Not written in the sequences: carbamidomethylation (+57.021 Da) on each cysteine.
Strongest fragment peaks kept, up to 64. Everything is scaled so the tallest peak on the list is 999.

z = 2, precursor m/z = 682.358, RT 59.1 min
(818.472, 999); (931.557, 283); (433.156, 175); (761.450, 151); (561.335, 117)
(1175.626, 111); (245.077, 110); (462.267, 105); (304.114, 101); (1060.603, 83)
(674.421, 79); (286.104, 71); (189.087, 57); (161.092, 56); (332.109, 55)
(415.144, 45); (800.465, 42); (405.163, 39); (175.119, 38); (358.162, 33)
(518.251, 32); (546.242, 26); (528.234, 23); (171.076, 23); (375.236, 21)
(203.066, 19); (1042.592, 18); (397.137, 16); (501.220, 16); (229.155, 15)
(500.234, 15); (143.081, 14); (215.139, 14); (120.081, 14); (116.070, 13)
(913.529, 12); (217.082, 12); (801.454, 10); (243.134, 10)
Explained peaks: 161.092 is a2, 171.076 is b2-H2O, 175.119 is y1, 189.087 is b2, 203.066 is int(SD), 215.139 is int(EI-CO), 217.082 is int(DE-CO), 243.134 is int(EI), 245.077 is int(DE), 286.104 is b3-H2O, 304.114 is b3, 332.109 is int(SDE), 358.162 is int(DEI), 375.236 is y3, 405.163 is a4, 415.144 is b4-H2O, 433.156 is b4, 462.267 is y4, 528.234 is b5-H2O, 546.242 is b5, 561.335 is y5, 674.421 is y6, 761.450 is y7, 800.465 is y8-H2O, 801.454 is y8-NH3, 818.472 is y8, 931.557 is y9, 1042.592 is y10-H2O, 1060.603 is y10, 1175.626 is y11
Matches:
#1 TSDEIGSLVSSIR (prob. 99%)
Modified residues: none
Calculated mass: 1362.6991 Da
Intensity explained: 95%
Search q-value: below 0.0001
Protein match: Ureidoglycolate hydrolase (SMACR_06276, A0A8S8ZZ13)
Residues: 143-155
Species: Sordaria macrospora

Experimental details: The sample material stems from Sordaria macrospora. Experimental condition: strain: R19027 (wild type); genotype: wild type; genome: PRJNA391581; material: mycelium; time: 7 days; medium: BMM liquid medium; method: trypsin digestion, pH 8. The sample was digested using trypsin.